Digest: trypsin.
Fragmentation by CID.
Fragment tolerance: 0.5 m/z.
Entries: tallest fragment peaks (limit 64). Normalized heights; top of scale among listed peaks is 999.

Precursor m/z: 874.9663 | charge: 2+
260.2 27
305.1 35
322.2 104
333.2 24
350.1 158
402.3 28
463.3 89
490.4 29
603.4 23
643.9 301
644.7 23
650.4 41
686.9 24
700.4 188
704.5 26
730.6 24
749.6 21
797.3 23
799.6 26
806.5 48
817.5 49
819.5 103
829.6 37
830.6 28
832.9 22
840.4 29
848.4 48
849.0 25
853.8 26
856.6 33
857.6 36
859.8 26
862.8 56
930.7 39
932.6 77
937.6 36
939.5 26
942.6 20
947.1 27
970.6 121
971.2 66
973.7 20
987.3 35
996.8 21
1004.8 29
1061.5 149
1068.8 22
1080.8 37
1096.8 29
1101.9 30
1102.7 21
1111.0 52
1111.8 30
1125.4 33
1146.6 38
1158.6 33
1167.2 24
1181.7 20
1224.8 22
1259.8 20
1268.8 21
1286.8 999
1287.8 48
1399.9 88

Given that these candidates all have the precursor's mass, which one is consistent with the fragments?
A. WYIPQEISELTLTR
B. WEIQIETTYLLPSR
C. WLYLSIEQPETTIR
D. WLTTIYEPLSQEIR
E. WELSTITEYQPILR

A (WYIPQEISELTLTR).

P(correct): 99%
Explained peaks:
y4: 490.4
y5: 603.4
y7: 819.5
y8: 932.6
y9: 1061.5
y11: 1286.8
y11^2: 643.9
y12: 1399.9
y12^2: 700.4
b2: 350.1
b3: 463.3
b6: 817.5
b7: 930.7
b9: 1146.6
b10: 1259.8
y11-18: 1268.8
b6-18: 799.6
a2: 322.2
y11 iso1: 1287.8